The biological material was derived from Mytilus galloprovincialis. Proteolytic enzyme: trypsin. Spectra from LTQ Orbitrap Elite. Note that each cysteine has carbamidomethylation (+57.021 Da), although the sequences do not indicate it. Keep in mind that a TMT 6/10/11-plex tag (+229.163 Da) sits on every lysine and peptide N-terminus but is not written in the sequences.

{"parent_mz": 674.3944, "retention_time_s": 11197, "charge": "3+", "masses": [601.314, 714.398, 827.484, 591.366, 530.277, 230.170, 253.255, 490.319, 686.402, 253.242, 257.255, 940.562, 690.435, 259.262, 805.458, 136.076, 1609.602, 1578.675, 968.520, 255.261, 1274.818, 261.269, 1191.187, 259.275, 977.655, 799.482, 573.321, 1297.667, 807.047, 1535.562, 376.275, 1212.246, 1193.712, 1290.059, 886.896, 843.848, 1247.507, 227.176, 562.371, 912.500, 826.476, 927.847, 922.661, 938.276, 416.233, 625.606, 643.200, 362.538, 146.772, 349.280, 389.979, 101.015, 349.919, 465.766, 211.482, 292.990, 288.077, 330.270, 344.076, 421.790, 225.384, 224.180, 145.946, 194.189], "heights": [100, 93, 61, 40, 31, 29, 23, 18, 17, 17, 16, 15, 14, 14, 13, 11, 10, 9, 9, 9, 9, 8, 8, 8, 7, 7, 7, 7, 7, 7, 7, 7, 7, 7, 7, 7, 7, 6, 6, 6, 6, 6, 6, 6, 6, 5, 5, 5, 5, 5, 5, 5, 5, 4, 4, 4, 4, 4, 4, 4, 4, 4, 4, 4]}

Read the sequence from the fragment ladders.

Charge 3+ and m/z 674.3944 put the neutral mass of the precursor at 2020.161 Da.

Reading from the C-terminal end, the y series starts at water plus a proton (19.018):
y1 376.275: +357.257 = K(+229.16)
y2 490.319: +114.044 = N
y3 591.366: +101.047 = T
y4 690.435: +99.069 = V
y5 805.458: +115.023 = D
y6 968.520: +163.062 = Y
Gap between the last y ion and the whole peptide (MH+): 1052.65 = a stretch that the mass alone does not identify

b series from the N-terminal end, starting value H+ (1.007):
b ion 416.233: +415.226 = possibly W, or A + D, or E + G, after taking off the terminal +229.16
b ion 530.277: +114.044 = N
b ion 601.314: +71.037 = A
b ion 714.398: +113.084 = L/I
b ion 827.484: +113.086 = L/I
b ion 940.562: +113.078 = L/I

b 940.562 plus y 968.520 differs from the neutral mass plus two protons by 113.09 = L/I

Sequence with mass gaps: {415.226}NALLLLYDVTNK. I and L are not distinguished.

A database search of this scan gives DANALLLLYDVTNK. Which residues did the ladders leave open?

415.226 Da is (tmt)-DA, whose residues add up to 415.227.
Total: 2020.161 Da calculated, 2020.161 Da from the precursor.

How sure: 0.99
Matched peaks: {"Y immonium": 136.076, "int LL": 227.176, "cleaved tag": 230.170, "y1": 376.275, "b2": 416.233, "y2": 490.319, "b3": 530.277, "a4": 573.321, "y3": 591.366, "b4": 601.314, "a5": 686.402, "y4": 690.435, "b5": 714.398, "a6": 799.482, "y5": 805.458, "b6": 827.484, "b7": 940.562, "y6": 968.520}